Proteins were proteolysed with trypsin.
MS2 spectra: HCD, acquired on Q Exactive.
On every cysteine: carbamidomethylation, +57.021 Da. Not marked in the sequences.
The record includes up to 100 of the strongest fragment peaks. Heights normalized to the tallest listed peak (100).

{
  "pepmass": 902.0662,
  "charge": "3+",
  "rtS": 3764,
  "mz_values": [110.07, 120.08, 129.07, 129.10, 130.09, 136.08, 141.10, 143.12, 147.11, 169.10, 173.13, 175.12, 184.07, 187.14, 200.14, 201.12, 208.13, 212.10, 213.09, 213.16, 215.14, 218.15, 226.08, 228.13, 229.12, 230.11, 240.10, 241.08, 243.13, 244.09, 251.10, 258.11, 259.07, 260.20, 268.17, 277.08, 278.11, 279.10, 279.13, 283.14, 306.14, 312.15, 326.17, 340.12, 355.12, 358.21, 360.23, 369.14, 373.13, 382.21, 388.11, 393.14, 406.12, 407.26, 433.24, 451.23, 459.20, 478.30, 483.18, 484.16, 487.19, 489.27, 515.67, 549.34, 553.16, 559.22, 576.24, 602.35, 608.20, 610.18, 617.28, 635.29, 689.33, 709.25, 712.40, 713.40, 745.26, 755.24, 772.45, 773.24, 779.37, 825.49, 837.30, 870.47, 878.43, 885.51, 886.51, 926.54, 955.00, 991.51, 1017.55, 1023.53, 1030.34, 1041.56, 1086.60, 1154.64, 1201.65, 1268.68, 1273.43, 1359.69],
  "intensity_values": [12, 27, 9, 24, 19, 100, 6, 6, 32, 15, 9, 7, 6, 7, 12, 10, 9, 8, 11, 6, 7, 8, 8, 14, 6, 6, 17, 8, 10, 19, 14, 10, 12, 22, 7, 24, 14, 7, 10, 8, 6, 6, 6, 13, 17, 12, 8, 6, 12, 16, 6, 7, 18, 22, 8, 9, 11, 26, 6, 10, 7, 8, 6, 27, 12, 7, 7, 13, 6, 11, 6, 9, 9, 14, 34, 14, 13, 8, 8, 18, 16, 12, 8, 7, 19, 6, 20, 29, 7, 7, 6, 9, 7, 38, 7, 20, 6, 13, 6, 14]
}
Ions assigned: y1 at 147.11 | y2 at 260.20 | y3 at 407.26 | y4 at 478.30 | y5 at 549.34 | y6 at 712.40 | y7 at 825.49 | y8 at 926.54 | y9 at 1041.56 | y10 at 1154.64 | y11 at 1268.68 | b2 at 277.08 | b3 at 406.12 | b4 at 553.16 | b5 at 610.18 | b6 at 773.24 | b8 at 1030.34 | b10 at 1273.43 | y1-H2O at 129.10 | y1-NH3 at 130.09 | b2-CH4SO at 213.09 | b2-H2O at 259.07 | b3-H2O at 388.11 | b6-CH4SO at 709.25 | b6-H2O at 755.24 | b7-CH4SO at 837.30 | int TL-CO at 187.14 | int NL-CO at 200.14 | int LD-CO at 201.12 | int TL at 215.14 | int NL at 228.13 | int LD at 229.12 | int QE-CO at 230.11 | int QE-H2O at 240.10 | int QD at 244.09 | int DY-CO at 251.10 | int QE at 258.11 | int YN at 278.11 | int DY at 279.10 | int YAA at 306.14 | immonium F at 120.08 | immonium Y at 136.08
What it could be:
1. M(+15.99)EEM(+15.99)GYQEQDYNLDTLYAAFLK, probability 99%
Mods: oxidation on M1 and oxidation on M4
Molecular formula: C119H174N26O42S2
Monoisotopic mass: 2703.1720 Da
Precursor mass error: +1.7 ppm
Bonds covered: 18 of 21
Order taken from the database: M1-E2, Q7-E8, Q9-D10